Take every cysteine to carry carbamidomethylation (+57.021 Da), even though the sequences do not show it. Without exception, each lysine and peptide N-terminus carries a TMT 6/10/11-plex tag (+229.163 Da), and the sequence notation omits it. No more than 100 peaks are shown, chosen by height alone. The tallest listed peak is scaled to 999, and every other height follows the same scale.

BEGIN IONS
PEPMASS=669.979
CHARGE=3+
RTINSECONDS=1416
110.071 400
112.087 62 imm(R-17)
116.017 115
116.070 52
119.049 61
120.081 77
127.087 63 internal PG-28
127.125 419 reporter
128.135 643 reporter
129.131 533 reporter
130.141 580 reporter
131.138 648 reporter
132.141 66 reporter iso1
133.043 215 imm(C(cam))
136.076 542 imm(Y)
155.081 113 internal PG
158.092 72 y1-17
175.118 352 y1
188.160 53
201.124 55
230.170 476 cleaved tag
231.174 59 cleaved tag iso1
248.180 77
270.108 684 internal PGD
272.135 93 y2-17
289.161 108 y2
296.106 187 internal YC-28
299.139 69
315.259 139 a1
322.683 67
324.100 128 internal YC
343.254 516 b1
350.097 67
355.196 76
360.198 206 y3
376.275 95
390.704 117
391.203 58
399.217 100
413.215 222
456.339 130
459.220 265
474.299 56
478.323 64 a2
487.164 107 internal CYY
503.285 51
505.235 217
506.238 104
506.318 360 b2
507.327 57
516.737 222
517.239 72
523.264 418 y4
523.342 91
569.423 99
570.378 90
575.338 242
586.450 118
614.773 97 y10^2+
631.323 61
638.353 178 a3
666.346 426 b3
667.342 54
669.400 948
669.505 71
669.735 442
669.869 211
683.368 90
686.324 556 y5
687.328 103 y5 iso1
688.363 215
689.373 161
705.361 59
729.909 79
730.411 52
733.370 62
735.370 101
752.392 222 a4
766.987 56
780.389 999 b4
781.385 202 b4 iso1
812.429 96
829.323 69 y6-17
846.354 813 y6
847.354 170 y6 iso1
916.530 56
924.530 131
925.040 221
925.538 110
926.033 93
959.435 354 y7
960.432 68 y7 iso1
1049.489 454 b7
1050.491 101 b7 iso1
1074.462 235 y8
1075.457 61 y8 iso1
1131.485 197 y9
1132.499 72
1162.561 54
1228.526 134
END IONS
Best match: LYCNPGDICYYANR
Estimated probability: 0.99
Not ruled out: none
Explained intensity: 65%; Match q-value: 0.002; Protein's organism: Gallus gallus; Cleavage: one end was not made by the enzyme; Residues whose order the peaks leave open: none

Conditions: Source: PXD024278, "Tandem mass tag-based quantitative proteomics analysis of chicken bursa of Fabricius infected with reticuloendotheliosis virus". Organism of origin: Gallus gallus. Sample conditions: strain: specific-pathogen-free chicken; material: bursa of Fabricius; fraction: 8. The digesting enzyme was trypsin. Fragmentation: HCD; instrument: Q Exactive Plus.